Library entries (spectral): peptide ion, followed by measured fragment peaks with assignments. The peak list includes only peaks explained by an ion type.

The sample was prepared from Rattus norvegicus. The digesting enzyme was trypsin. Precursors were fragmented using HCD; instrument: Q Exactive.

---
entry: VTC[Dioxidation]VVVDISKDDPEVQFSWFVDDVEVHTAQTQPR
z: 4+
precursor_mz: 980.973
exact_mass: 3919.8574
m_z: [159.092,173.129,201.123,227.102,272.172,274.117,336.122,417.180,421.186,516.250,629.337,633.333,700.374,748.359,797.890,801.420,871.427,938.478,964.463,964.970,999.463,1007.983,1008.484,1037.550,1081.519,1082.019,1137.039,1166.590,1265.653,1380.690,1495.717,1594.780,1595.776,1741.847]
i: [29,18,27,18,25,16,23,19,17,17,22,15,41,23,28,64,53,100,25,40,30,38,52,40,29,44,23,49,17,18,43,21,23,25]
ion: ["imm W","a2","b2","internal PE","y2","internal SW","b3","b4-H2O","internal FSW","b5-H2O","y5","b6","y6","b7","y14^2","y7","y15^2","y8","y16^2","y16^2 13C","y17-NH3^2","y17^2","y17^2 13C","y9","y18^2","y18^2 13C","y19-NH3^2","y10","y11","y12","y13","y14","y14 13C","y15"]
Chance of being right: 85%

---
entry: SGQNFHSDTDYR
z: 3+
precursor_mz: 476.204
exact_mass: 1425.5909
m_z: [145.061,175.119,186.087,225.097,285.133,321.156,338.181,438.187,447.190,453.204,520.721,554.254,577.746,632.770,633.262,669.282,670.291,756.312,893.374]
i: [12,14,3,3,3,4,100,2,8,3,3,9,7,3,9,4,7,34,17]
ion: ["b2","y1","internal GQ","internal HS","internal FH","y2-NH3","y2","y7-H2O^2","y7^2","y3","y8^2","y4","y9^2","y10-H2O^2","y10-NH3^2","y5","y11^2","y6","y7"]
Chance of being right: 99%